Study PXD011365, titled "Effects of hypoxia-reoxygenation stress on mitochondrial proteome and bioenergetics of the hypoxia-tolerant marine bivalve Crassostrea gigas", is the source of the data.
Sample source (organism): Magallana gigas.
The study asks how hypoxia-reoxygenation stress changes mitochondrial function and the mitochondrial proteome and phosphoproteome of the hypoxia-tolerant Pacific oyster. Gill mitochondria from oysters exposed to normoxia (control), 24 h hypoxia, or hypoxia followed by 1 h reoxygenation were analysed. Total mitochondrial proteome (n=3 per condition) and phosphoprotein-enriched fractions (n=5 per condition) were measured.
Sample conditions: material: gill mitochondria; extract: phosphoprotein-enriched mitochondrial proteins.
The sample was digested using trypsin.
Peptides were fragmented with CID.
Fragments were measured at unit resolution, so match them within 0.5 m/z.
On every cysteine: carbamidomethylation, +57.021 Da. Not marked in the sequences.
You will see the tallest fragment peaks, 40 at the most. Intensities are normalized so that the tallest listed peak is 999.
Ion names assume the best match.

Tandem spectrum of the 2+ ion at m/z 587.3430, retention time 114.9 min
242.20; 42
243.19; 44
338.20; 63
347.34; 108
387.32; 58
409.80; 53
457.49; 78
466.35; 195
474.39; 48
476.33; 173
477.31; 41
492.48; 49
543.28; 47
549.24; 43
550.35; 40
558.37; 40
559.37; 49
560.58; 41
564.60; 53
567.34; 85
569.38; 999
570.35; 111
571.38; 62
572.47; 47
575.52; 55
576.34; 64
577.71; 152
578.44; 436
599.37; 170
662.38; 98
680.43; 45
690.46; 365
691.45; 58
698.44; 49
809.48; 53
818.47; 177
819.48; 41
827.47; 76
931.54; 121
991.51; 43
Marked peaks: 242.20 [y2-H2O], 338.20 [b3-H2O], 347.34 [y3], 409.80 [y7^2+], 466.35 [b4-H2O or y8^2+], 476.33 [y4], 477.31 [y4 isotope], 567.34 [b5-H2O], 578.44 [prec-H2O^2+], 680.43 [b6-H2O], 690.46 [y6], 691.45 [y6 isotope], 698.44 [b6], 809.48 [b7-H2O], 818.47 [y7], 819.48 [y7 isotope], 827.47 [b7], 931.54 [y8]
Best match: ELLQTLESLK (prob. 90%)
Error: +5.3 ppm | Explained intensity: 48% | Bonds covered: 5 of 9 | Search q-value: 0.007 | Precursor neutral mass: 1172.671 Da | Residues the ladder does not order: E1-L2, T5-L6, S8-K10